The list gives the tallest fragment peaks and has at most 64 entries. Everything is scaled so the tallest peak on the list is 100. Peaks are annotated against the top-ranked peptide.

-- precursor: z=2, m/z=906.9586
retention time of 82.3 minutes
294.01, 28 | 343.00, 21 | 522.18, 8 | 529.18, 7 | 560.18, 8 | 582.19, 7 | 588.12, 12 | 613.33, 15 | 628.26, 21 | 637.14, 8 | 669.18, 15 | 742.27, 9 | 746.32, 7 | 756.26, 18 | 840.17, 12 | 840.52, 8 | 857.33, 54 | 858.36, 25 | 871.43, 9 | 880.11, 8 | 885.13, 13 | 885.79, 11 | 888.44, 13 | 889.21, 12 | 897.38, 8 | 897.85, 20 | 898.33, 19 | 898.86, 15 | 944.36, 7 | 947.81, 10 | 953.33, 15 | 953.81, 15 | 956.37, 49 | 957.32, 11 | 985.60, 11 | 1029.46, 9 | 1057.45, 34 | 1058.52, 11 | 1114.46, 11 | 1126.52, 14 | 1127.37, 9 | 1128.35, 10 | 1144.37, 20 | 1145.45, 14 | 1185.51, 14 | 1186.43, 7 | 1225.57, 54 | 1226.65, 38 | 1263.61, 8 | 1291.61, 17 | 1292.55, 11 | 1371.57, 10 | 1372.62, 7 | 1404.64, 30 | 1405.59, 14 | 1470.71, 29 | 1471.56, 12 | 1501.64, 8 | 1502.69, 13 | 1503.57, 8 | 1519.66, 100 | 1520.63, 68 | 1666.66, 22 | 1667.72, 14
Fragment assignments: [(294.01, "y2"), (522.18, "y4"), (669.18, "y5"), (756.26, "y6"), (956.37, "y8"), (1185.51, "y10"), (1470.71, "y13"), (343.00, "b3"), (628.26, "b6"), (742.27, "b7"), (857.33, "b8"), (944.36, "b9"), (1057.45, "b10"), (529.18, "b10(2+)"), (1144.37, "b11"), (1291.61, "b12"), (1404.64, "b13"), (1519.66, "b14"), (1666.66, "b15"), (840.17, "b8-NH3"), (1126.52, "b11-H2O"), (1501.64, "b14-H2O"), (1502.69, "b14-NH3"), (1029.46, "a10"), (1263.61, "a12"), (897.85, "prec-H2O(2+)"), (858.36, "b8 isotope"), (957.32, "y8 isotope"), (1058.52, "b10 isotope"), (1127.37, "b11-H2O isotope"), (1145.45, "b11 isotope"), (1186.43, "y10 isotope"), (1292.55, "b12 isotope"), (1405.59, "b13 isotope"), (1471.56, "y13 isotope"), (1503.57, "b14-NH3 isotope"), (1520.63, "b14 isotope"), (1667.72, "b15 isotope")]
Interpretation: RADATINDSLSFLDFK
Confidence in the match: almost certain, 99%
Elemental formula: C80H125N21O27 | Theoretical neutral mass: 1811.9054 Da | Matched intensity: 69% | Measured neutral mass: 1811.903 Da | Order taken from the database: R1-D3, A4-I6

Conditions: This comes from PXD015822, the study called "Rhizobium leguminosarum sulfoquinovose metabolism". The sample comes from Rhizobium cf. leguminosarum. The study examines how Rhizobium leguminosarum metabolises sulfoquinovose by comparing whole-cell proteomes of cultures grown with and without sulfoquinovose. Five biological replicates per growth condition were analysed by label-free quantification. Sample conditions: material: whole cell lysate; treatment: sulfoquinovose. Protein cleavage by trypsin. Instrument = LTQ Orbitrap Elite; fragmentation = CID. Expect fragment mass errors of up to 0.5 m/z.